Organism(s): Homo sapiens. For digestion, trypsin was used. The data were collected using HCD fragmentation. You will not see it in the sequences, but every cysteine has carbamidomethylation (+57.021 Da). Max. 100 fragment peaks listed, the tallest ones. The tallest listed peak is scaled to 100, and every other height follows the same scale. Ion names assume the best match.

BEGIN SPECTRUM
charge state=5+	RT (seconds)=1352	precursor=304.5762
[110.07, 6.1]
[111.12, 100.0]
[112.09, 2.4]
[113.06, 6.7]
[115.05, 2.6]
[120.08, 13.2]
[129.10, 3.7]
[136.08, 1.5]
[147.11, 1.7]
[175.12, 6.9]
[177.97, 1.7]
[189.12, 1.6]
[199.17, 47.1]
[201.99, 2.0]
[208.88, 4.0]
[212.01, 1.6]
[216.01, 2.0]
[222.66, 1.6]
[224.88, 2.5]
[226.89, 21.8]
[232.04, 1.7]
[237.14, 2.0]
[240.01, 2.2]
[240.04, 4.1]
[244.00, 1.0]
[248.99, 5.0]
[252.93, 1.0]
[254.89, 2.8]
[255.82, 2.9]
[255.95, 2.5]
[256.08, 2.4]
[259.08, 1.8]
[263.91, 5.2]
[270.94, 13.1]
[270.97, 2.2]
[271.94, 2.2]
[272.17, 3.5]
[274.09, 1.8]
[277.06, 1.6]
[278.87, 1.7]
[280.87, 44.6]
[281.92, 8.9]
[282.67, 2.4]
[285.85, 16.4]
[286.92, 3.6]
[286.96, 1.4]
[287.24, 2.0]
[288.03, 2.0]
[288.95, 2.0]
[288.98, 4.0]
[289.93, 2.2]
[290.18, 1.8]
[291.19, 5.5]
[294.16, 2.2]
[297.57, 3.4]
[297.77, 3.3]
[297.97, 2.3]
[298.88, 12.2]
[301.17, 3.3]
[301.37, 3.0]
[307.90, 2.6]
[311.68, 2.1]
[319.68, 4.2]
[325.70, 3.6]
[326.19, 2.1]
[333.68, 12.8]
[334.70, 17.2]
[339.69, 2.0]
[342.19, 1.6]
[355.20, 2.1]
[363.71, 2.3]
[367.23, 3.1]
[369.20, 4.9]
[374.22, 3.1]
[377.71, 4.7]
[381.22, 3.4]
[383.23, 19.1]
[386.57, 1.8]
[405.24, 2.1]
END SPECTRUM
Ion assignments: 175.12 y1+, 222.66 y3++, 291.19 y4++, 334.70 y5++, 383.23 y6++, 255.82 y6+++, 342.19 b5++, 377.71 b6++, 282.67 y4-NH3++, 325.70 y5-H2O++, 374.22 y6-H2O++, 405.24 b3-NH3+, 333.68 b5-NH3++, 369.20 b6-NH3++, 301.17 precursor-NH3^5, 110.07 immonium H, 112.09 immonium R-NH3, 120.08 immonium F, 301.37 precursor-NH3^5 iso1
Top candidate: KRHFNAPSHIRR
Reliability: confident, 98%
Could also be: none
PTMs: none
Formula: C66H107N27O15
Calculated mass: 1517.8440 Da
Error: +0.4 ppm
Intensity explained: 23%
Bonds covered: 6 of 11
Protein match: Large ribosomal subunit protein uL24 (RPL26, P61254)
Residues: 16-27
Protein's organism: Homo sapiens